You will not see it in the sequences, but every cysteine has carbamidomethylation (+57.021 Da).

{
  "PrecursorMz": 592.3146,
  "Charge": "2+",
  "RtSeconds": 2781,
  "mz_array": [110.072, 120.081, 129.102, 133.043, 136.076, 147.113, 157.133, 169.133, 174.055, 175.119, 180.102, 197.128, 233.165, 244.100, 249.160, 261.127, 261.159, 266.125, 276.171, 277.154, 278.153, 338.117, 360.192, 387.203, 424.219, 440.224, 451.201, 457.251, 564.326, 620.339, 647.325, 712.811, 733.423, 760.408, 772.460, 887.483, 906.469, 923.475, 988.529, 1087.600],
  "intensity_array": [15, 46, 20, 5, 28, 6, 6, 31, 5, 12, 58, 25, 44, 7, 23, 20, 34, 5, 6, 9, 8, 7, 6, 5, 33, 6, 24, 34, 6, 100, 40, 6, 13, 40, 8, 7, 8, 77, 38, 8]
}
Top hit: LM[Oxidation]W[Trp->Kynurenin]IPVYGGK
Match confidence: 90%
PTMs: oxidation on M2 and oxidation to kynurenine on W3; Mass error: +3.3 ppm; Share of listed intensity explained: 51%; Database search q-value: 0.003; From protein: Collagen alpha-1(XIV) chain (COL14A1, Q05707); Species: Homo sapiens; Precursor neutral mass: 1182.615 Da; Order taken from the database: L1-M2, P5-V6
What each peak is: y1-H2O = 129.102 | imm(Y) = 136.076 | y1 = 147.113 | b2-CH4SO = 197.128 | b2 = 261.127 | y3 = 261.159 | int. M[Oxidation]W[Trp->Kynurenin] = 338.117 | int. PVY = 360.192 | b3-CH4SO = 387.203 | y4 = 424.219 | b3 = 451.201 | y6 = 620.339 | y7 = 733.423 | b6 = 760.408 | y8-NH3 = 906.469 | b7 = 923.475

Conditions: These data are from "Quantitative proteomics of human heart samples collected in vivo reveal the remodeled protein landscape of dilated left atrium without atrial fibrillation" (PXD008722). The sample was prepared from Homo sapiens. The sample: material: right atrium biopsy; clinical group: mitral valve regurgitation; fraction: 7. Protein cleavage by trypsin. Note that the data were acquired on Q Exactive with HCD fragmentation.